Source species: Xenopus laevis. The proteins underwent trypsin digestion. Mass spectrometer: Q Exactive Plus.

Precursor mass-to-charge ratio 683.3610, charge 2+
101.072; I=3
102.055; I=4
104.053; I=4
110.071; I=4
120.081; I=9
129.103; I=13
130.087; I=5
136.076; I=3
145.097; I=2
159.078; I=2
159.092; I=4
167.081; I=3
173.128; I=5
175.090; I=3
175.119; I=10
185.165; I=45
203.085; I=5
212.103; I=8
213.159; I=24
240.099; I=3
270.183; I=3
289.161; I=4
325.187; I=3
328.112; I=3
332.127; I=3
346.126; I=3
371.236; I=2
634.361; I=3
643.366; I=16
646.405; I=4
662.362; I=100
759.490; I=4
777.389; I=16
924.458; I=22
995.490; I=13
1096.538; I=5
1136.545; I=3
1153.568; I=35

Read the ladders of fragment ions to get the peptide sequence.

The precursor appears at m/z 683.3610 with charge 2+; its neutral mass is 1364.707 Da.

y series, C-terminal residue first, counted from water plus a proton (19.018):
y1 175.119: +156.101 = R
y ion 289.161: +114.042 = possibly N, or G + G
y ion 662.362: +373.201 = residues not identified by this step
y ion 777.389: +115.027 = D
y ion 924.458: +147.069 = F
y ion 995.490: +71.032 = A
y ion 1096.538: +101.048 = T
y ion 1153.568: +57.030 = G
Delta (MH+ - last y): 212.15 = possibly L/I + V (order not shown)

Series: b; read from: N-terminus; start: a proton (1.007):
b2 213.159: +212.152 = possibly L/I + V (order not shown)
b3 270.183: +57.024 = G

These steps get as far as [212.152 Da]GTAFD[373.201 Da][114.042 Da]R, leaving the gaps open.

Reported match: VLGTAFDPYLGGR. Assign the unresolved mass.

VL accounts for the 212.152 gap (calc. 212.152).
PYL accounts for the 373.201 gap (calc. 373.200).
GG accounts for the 114.042 gap (calc. 114.043).
The whole peptide comes to 1364.709 Da, against 1364.707 measured.

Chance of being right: 99%
Annotated peaks: y6 662.36 | a2 185.17 | y11 1153.57 | b2 213.16 | y8 924.46 | y7 777.39 | y9 995.49 | y1 175.12 | imm F 120.08 | y10 1096.54 | y3 289.16 | b3 270.18 | y11-NH3 1136.55 | imm Y 136.08 | internal GT 159.08